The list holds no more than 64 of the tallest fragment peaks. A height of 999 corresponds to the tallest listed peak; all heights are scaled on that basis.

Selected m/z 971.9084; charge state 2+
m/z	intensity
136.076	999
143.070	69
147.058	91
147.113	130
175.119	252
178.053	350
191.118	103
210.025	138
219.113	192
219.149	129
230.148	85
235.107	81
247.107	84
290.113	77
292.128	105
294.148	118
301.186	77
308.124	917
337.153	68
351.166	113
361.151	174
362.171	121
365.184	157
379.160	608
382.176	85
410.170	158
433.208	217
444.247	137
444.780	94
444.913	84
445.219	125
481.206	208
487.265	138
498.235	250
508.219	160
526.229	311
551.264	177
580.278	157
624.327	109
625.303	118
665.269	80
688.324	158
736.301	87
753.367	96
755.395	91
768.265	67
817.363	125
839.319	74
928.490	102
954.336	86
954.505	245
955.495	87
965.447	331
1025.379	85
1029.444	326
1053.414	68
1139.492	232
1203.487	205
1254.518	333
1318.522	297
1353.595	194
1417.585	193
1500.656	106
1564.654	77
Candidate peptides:
1. SGYAFVDC[Propionamide]PDEHWAM[Oxidation]K - strong, 90%
Mods: propionamide on C8 and oxidation on M15 | Calculated monoisotopic mass: 1941.8026 Da | Precursor mass error: -0.2 ppm | Explained intensity: 74% | Bonds covered: 12 of 15 | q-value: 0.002 | Taxon: Homo sapiens
Annotation:
* 136.076 = Imm-Y
* 308.124 = b(3)
* 379.160 = b(4)
* 1254.518 = y(10)-CH4SO
* 965.447 = y(8)-CH4SO
* 1029.444 = y(8)
* 526.229 = b(5)
* 1318.522 = y(10)
* 498.235 = a(5)
* 1139.492 = y(9)-CH4SO
* 433.208 = int. AFVD
* 1203.487 = y(9)
* 1353.595 = y(11)-CH4SO
* 1417.585 = y(11)
* 219.113 = int. AF
* 551.264 = y(4)
* 361.151 = b(4)-H2O
* 508.219 = b(5)-H2O
* 688.324 = y(5)
* 365.184 = y(3)
* 487.265 = y(4)-CH4SO
* 147.113 = y(1)
* 817.363 = y(6)
* 362.171 = int. FVD
* 294.148 = y(2)
* 625.303 = b(6)
* 351.166 = a(4)
* 624.327 = y(5)-CH4SO
* 1500.656 = y(12)-CH4SO
* 292.128 = int. GYA
* 191.118 = int. AF-CO
* 753.367 = y(6)-CH4SO
* 736.301 = int. PDEHWA
* 382.176 = int. YAF
* 230.148 = y(2)-CH4SO
* 235.107 = int. YA
* 665.269 = int. PDEHW
* 290.113 = b(3)-H2O
* 301.186 = y(3)-CH4SO
* 1564.654 = y(12)

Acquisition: Sample from Homo sapiens. WRNIP1 was immunoprecipitated from human clear cell renal cell carcinoma 786-O cells, treated with the proteasome inhibitor MG132, to identify its binding partners by mass spectrometry. Sample conditions: strain: 786-O; material: cell lysate immunoprecipitate; health: clear cell renal cell carcinoma; treatment: MG132; time: 6 h; extract: anti-WRNIP1 immunoprecipitation. Cleaved with trypsin. Mass spectrometer: Q Exactive HF. Fragmentation method: HCD.